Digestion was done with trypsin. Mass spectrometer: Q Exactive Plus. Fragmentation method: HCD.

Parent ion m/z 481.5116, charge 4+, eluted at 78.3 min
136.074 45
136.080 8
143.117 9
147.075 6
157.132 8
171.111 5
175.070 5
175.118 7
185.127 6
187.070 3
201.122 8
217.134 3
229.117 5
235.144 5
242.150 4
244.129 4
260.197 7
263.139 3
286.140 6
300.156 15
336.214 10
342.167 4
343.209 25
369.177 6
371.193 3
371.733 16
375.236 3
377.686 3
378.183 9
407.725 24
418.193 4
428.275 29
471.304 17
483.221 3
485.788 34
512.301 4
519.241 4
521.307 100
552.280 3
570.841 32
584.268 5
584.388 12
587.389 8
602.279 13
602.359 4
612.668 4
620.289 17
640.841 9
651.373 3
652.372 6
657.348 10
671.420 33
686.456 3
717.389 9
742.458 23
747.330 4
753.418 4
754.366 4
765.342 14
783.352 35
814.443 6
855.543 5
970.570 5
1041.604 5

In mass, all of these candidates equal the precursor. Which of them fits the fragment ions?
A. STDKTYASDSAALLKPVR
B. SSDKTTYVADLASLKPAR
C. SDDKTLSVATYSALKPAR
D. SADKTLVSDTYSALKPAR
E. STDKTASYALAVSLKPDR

Choice B, SSDKTTYVADLASLKPAR.

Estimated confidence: 99%
Peak assignments:
521.307 y10^2
136.074 immonium Y
783.352 b7
485.788 y9^2
671.420 y6
570.841 y11^2
428.275 y8^2
343.209 y3
742.458 y7
620.289 b6
471.304 y4
371.733 y7^2
300.156 internal-ADL
765.342 b7-H2O
602.279 b6-H2O
584.388 y5
336.214 y6^2
143.117 internal-VA-CO
157.132 internal-LA-CO
201.122 internal-SL
175.118 y1
147.075 a2
652.372 y12^2
286.140 internal-VAD
185.127 internal-LA
235.144 internal-YV-CO
229.117 internal-DL
171.111 internal-VA
855.543 y8
970.570 y9
175.070 b2
1041.604 y10
244.129 internal-DK
512.301 y10-H2O^2
612.668 y17^3
418.193 b4
519.241 b5
753.418 y14^2
263.139 internal-YV
371.193 internal-ADLA
187.070 internal-AD